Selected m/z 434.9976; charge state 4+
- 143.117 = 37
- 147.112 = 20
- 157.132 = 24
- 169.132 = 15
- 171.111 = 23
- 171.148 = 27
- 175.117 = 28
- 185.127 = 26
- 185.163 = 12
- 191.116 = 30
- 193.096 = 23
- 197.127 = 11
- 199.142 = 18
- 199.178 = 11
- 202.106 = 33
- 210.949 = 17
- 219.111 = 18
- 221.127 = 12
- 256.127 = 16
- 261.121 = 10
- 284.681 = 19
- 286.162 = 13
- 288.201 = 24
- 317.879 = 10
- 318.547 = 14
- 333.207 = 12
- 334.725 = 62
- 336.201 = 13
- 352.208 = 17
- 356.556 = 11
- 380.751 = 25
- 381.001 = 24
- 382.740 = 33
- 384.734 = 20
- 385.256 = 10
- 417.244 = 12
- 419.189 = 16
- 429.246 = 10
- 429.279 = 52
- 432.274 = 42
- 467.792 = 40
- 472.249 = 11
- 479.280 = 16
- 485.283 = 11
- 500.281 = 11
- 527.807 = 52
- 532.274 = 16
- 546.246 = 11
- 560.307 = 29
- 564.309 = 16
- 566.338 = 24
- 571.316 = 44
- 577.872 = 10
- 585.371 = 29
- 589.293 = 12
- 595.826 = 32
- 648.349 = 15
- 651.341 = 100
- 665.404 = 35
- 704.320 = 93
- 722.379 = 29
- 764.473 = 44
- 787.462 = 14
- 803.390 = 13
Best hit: [+57.0215]-TPYLGDVAVVVHPGKK 0.70
Interpreted peaks:
y_1	147.112
y_4	429.279
y_5	566.338
y_6	665.404
y_6++	333.207
y_7	764.473
y_7++	382.740
y_8++	432.274
y_9++	467.792
b_2	256.127
b_3	419.189
b_4	532.274
b_5	589.293
b_6	704.320
b_7	803.390
internal-VVH	336.201

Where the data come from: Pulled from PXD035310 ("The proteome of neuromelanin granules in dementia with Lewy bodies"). Source organism: Homo sapiens. The sample was digested using trypsin. Peptides were fragmented with HCD and the spectra were recorded on Orbitrap Fusion Lumos.